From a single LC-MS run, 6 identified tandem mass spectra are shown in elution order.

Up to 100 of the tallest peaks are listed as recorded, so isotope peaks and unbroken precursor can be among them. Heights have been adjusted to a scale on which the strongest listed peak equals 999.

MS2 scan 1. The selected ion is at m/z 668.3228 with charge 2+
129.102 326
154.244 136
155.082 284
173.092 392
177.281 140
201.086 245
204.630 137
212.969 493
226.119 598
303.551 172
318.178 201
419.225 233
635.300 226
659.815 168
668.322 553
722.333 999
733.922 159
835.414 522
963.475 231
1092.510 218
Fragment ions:
129.102  y1-H2O
155.082  b2-H2O
173.092  b2
201.086  AE internal
226.119  b3-H2O
318.178  y3
419.225  y4
635.300  y6
659.815  prec-NH3^2+
668.322  prec^2+
722.333  y7
835.414  y8
963.475  y9
1092.510  y10
Rank 1: ATAEQISSQ(+0.98)TGNK, probability 0.95

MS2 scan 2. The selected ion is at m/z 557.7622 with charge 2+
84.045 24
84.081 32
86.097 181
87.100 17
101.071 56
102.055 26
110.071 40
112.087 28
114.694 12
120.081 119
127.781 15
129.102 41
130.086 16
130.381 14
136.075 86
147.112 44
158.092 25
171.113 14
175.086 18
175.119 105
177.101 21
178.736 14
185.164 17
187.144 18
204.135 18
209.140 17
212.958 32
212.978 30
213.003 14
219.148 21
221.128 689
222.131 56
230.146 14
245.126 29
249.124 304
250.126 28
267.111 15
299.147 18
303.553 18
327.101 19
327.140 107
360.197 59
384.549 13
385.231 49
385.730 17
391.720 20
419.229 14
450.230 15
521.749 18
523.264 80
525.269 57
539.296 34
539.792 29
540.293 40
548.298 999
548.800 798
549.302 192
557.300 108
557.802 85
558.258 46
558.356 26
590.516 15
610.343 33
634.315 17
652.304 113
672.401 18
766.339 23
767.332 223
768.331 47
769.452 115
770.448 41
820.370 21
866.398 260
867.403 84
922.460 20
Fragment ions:
84.045  immonium Q-NH3
101.071  immonium Q
112.087  immonium R-NH3
120.081  immonium F
136.075  immonium Y
158.092  y1-NH3
175.119  y1
221.128  a2
222.131  a2 iso1
249.124  b2
250.126  b2 iso1
360.197  y3
523.264  y4
652.304  y5
767.332  y6
768.331  y6 iso1
866.398  y7
867.403  y7 iso1
Rank 1: TFVDQ(+0.98)YGQR, probability 0.99

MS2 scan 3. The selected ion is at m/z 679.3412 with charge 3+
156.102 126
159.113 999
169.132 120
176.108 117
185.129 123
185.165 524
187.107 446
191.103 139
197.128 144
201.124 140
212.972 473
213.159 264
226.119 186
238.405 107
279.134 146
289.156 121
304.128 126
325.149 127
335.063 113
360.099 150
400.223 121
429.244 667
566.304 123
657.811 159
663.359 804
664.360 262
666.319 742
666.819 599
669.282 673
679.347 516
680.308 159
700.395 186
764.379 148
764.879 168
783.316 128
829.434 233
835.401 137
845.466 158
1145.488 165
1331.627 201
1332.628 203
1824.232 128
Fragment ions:
159.113  a2
169.132  PV-CO internal
187.107  b2
197.128  PV internal
226.119  PQ internal
429.244  y5
566.304  y6
657.811  y13-NH3^2+
663.359  y7
664.360  y7 iso1
666.319  y13^2+
666.819  y13^2+ iso1
669.282  PQDNVD internal
764.379  y15^2+
764.879  y15^2+ iso1
1331.627  y13
1332.628  y13 iso1
Rank 1: SVSSFPVPQDNVDPHPGAGK picked at isotope +1, probability 0.90

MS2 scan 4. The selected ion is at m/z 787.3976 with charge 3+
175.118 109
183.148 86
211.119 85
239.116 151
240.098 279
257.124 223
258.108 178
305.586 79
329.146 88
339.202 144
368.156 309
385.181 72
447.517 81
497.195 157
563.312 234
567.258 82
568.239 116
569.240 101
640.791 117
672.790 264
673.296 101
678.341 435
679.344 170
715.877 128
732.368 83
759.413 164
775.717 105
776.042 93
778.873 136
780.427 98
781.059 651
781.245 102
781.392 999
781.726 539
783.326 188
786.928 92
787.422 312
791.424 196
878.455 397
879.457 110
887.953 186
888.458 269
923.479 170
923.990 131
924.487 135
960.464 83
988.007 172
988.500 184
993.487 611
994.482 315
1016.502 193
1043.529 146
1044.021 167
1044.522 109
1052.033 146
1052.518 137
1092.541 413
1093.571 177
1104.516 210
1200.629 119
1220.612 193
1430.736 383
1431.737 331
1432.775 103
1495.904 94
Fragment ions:
175.118  y1
239.116  b2-H2O
240.098  b2-NH3
257.124  b2
258.108  QE internal
329.146  QEA internal
339.202  PLQ internal
368.156  b3-NH3
385.181  b3
497.195  b4-NH3
563.312  y5
567.258  b5-H2O
568.239  b5-NH3
569.240  b5-NH3 iso1
678.341  y6
679.344  y6 iso1
715.877  y13^2+
732.368  b13-H2O^2+
781.059  prec-H2O^3+
781.392  prec-H2O^3+ iso1
781.726  prec-H2O^3+ iso2
783.326  b7-H2O
791.424  y7
878.455  y8
879.457  y8 iso1
887.953  y16^2+
888.458  y16^2+ iso1
923.479  y17^2+
988.007  y18^2+
988.500  y18^2+ iso1
993.487  y9
994.482  y9 iso1
1043.529  y19-NH3^2+
1052.033  y19^2+
1092.541  y10
1220.612  y11
1430.736  y13
1431.737  y13 iso1
Rank 1: QQQEASEKPLQVDSIDSSITR picked at isotope +1, probability 0.99

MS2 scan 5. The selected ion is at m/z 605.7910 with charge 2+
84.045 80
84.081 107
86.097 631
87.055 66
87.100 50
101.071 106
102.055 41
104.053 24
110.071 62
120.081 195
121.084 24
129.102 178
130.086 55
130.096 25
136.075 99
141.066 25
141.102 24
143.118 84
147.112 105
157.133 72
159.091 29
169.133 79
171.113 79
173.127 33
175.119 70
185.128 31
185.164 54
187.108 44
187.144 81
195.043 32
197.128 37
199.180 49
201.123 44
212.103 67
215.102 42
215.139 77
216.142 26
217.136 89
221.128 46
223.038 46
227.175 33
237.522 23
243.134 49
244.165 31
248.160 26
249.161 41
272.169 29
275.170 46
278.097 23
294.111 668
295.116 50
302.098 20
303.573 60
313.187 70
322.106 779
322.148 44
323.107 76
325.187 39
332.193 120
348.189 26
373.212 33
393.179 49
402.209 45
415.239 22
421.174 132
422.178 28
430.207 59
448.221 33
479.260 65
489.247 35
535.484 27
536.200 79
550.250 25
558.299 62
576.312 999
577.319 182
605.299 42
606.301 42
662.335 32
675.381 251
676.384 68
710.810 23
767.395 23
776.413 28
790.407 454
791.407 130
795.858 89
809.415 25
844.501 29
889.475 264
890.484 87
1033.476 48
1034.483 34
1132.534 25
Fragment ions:
84.081  immonium K-NH3
120.081  immonium F
121.084  immonium F iso1
129.102  y1-H2O
130.086  y1-NH3
143.118  AV-CO internal
147.112  y1
169.133  VP-CO internal
171.113  AV internal
187.108  VD-CO internal
195.043  a2
197.128  VP internal
201.123  y2-NH3
215.102  VD internal
223.038  b2
275.170  y3
294.111  a3
295.116  a3 iso1
322.106  b3
323.107  b3 iso1
332.193  y4
393.179  a4
421.174  b4
422.178  b4 iso1
430.207  PFGGA internal
479.260  y5
536.200  b5
576.312  y6
577.319  y6 iso1
675.381  y7
676.384  y7 iso1
790.407  y8
791.407  y8 iso1
889.475  y9
890.484  y9 iso1
Rank 1: C(+47.98)AVVDVPFGGAK, probability 0.85; alternatively other, probability 0.15

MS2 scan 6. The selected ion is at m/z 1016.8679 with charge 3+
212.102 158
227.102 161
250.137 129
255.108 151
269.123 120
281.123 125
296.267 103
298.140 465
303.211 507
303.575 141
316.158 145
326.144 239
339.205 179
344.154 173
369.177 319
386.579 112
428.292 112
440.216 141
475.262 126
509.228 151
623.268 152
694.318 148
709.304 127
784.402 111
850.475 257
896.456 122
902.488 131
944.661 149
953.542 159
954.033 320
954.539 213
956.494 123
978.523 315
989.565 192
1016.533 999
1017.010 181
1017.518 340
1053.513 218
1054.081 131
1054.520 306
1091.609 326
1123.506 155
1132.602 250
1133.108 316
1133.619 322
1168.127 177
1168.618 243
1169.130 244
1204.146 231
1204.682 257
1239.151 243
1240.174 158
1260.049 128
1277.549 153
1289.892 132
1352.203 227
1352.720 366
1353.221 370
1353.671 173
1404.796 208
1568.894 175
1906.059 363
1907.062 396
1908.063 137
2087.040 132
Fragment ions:
227.102  PE internal
255.108  b4-H2O
303.211  y2
316.158  a5
326.144  b5-H2O
344.154  b5
475.262  y4
623.268  b8-H2O
694.318  b9-H2O
850.475  y7
953.542  y16^2+
978.523  y8
1091.609  y9
1123.506  b14-H2O
1132.602  y20^2+
1133.108  y20^2+ iso1
1133.619  y20^2+ iso2
1168.127  y21^2+
1204.682  y10
1239.151  y23^2+
1352.203  y25^2+
1404.796  y12
1906.059  y16
1907.062  y16 iso1
1908.063  y16 iso2
Rank 1: AGGSAPEAAASAEAPLQYSLLLQYLVGDKR picked at isotope +2, probability 0.90

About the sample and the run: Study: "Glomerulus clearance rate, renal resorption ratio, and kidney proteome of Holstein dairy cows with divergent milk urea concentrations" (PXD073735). Species of origin: Bos taurus. Sample conditions: strain: German Holstein; material: kidney cortex and medulla; medium: total mixed ration, 15% crude protein. Peptides were generated by digestion with trypsin. Data acquired on Q Exactive HF.